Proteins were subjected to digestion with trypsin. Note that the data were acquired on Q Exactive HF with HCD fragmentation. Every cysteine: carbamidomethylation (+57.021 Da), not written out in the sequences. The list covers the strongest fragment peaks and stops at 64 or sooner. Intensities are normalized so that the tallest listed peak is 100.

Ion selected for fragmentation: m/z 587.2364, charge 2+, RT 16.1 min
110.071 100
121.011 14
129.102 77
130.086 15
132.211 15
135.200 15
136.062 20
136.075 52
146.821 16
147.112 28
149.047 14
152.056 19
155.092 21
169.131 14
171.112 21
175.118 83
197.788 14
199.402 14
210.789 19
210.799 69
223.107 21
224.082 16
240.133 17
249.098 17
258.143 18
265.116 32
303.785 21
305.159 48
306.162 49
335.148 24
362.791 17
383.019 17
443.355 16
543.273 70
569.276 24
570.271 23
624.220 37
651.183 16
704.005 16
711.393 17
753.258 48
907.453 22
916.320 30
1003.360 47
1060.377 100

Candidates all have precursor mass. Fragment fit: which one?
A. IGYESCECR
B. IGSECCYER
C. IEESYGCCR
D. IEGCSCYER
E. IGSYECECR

E - IGSYECECR. Matched b and y ions: 6 for A, 6 for B, 3 for C, 2 for D and 9 for E.

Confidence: secure, 99%
Explained peaks: 175.118 -> y1, 335.148 -> y2, 624.220 -> y4, 753.258 -> y5, 916.320 -> y6, 1003.360 -> y7, 1060.377 -> y8, 171.112 -> b2, 258.143 -> b3, 240.133 -> b3-H2O, 136.075 -> imm Y